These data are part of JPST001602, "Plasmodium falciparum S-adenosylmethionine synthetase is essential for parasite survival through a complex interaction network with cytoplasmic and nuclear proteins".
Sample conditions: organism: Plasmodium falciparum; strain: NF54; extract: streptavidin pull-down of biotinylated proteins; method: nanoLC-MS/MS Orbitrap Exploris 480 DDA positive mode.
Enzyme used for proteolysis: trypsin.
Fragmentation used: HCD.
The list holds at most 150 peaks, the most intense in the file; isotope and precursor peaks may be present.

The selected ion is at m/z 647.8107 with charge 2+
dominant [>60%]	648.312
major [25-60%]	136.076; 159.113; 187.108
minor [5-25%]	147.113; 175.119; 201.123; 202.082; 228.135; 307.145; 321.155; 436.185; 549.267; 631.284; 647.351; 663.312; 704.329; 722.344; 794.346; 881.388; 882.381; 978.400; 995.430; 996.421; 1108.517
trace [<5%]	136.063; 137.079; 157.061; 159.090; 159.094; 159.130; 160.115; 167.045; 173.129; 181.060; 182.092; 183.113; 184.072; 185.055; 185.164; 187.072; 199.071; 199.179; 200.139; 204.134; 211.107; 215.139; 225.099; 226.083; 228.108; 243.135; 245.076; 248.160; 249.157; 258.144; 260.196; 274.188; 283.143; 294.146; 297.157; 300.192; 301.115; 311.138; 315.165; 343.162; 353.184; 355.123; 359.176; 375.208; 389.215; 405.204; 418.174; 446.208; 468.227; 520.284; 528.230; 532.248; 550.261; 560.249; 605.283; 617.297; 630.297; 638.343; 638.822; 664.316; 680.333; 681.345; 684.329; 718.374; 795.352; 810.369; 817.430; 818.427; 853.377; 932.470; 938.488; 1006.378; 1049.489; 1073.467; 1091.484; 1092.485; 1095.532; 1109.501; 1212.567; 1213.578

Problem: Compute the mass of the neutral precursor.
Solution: By the relation M = (m/z − 1.00728) × 2, M is 1293.607 Da.

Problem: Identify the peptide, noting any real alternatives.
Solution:
1) SVLNSMNLEC(cam)K | 99%

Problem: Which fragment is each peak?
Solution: 147.113 y(1) | 159.113 a(2) | 160.115 a(2) M+1 | 184.072 internal NS-H2O | 187.108 b(2) | 200.139 internal LN-CO | 202.082 internal NS | 215.139 internal LE-CO | 228.135 internal LN | 243.135 internal LE | 297.157 internal LNS-H2O | 300.192 b(3) | 307.145 y(2) | 315.165 internal LNS | 359.176 internal MNL | 418.174 y(3)-H2O | 436.185 y(3) | 446.208 internal LNSM | 532.248 y(4)-NH3 | 549.267 y(4) | 663.312 y(5) | 664.316 y(5) M+1 | 794.346 y(6) | 795.352 y(6) M+1 | 881.388 y(7) | 978.400 y(8)-NH3 | 995.430 y(8) | 1091.484 y(9)-NH3 | 1092.485 y(9)-NH3 M+1 | 1108.517 y(9)
Looks chimeric with: QAYDVLTDDVR, 2+, precursor 647.82. Ions: 175.119 y(1) | 274.188 y(2) | 389.215 y(3) | 718.374 y(6) | 932.470 y(8) | 1095.532 y(9)